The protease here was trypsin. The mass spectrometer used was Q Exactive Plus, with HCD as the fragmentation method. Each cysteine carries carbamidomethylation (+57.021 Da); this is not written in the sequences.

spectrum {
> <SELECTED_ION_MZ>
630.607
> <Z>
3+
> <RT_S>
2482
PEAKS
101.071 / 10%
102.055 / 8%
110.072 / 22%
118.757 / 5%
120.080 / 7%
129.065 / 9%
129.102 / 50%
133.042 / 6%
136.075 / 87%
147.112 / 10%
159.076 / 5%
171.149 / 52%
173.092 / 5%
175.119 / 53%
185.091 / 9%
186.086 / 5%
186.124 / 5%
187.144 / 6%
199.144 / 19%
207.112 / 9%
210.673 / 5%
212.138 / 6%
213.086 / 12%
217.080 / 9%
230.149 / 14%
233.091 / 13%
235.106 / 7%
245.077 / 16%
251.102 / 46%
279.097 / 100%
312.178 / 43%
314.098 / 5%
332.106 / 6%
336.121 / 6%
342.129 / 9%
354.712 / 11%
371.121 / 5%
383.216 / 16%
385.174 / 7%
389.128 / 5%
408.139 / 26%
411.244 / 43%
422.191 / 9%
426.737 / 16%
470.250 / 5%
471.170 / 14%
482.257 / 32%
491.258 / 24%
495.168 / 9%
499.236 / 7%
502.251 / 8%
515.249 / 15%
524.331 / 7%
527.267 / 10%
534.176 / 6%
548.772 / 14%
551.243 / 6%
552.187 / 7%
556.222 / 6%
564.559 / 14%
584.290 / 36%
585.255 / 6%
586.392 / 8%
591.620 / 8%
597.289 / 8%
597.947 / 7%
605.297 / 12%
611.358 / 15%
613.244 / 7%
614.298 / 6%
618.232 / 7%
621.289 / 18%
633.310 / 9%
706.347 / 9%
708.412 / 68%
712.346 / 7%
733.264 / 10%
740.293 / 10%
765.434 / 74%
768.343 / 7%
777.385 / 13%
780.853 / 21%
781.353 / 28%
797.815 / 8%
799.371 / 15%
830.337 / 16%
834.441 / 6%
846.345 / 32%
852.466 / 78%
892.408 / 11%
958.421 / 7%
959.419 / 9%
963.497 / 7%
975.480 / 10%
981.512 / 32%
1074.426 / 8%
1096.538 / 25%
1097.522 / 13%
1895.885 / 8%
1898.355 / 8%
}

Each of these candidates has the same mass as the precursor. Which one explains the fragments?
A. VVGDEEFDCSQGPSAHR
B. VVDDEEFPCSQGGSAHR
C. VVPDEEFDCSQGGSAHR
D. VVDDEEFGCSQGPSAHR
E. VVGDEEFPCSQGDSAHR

Result: C, VVPDEEFDCSQGGSAHR. Series b and y, matched ions: 6 for A, 11 for B, 14 for C, 6 for D and 6 for E.

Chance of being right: 99%
Annotation: immonium Q = 101.07 | immonium E = 102.06 | immonium H = 110.07 | immonium F = 120.08 | immonium C(cam) = 133.04 | a2 = 171.15 | y1 = 175.12 | b2 = 199.14 | y2 = 312.18 | PDE internal = 342.13 | y3 = 383.22 | y4 = 470.25 | PDEE internal = 471.17 | y5 = 527.27 | y15+++ = 564.56 | y6 = 584.29 | y7 = 712.35 | PDEEFD internal = 733.26 | y13++ = 740.29 | y14++ = 797.82 | y8 = 799.37 | y15++ = 846.35 | y9 = 959.42 | y10 = 1074.43